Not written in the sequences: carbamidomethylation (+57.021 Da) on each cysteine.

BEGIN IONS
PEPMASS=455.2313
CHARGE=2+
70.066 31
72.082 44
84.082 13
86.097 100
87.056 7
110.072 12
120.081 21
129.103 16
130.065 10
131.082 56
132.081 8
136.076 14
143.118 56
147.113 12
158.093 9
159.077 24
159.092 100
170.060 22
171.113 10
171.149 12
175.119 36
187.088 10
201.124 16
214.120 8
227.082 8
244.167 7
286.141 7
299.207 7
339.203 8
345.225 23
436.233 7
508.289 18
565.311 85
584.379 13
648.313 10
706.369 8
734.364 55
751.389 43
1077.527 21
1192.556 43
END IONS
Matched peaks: y1+ +R (175.119); y3+ +GL (345.225); y4+ +Y (508.289); y5+ +G (565.311); y6+ +W (751.389); b2+ +SA (159.077); y1-NH3+ (158.093); y6-NH3+ (734.364); a2+ (131.082); int GL-CO (143.118); int GL (171.113); imm. L/I (86.097); imm. Y (136.076); imm. W (159.092)
Proposed peptides: {"SAWGYGLR": "secure"}
PTMs: none | Molecular formula: C42H60N12O11 | Theoretical neutral mass: 908.4505 Da | Precursor error: -2.6 ppm | Share of listed intensity explained: 62% | Bond coverage: 5 of 7 | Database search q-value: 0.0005 | Protein match: Alpha-1,4 glucan phosphorylase (SMACR_09126, A0A8S8ZGG3) | Protein positions: 206-213 | Protein's organism: Sordaria macrospora | Cleavage: one end was not made by the enzyme | Order not fixed by the main ion series: S1-A2, G6-L7

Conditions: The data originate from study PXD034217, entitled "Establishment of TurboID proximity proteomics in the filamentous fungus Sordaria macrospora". Sample source (organism): Sordaria macrospora. For digestion, trypsin was used. The instrument in this experiment was Q Exactive HF. Note that fragments of known charge are reported as if singly charged.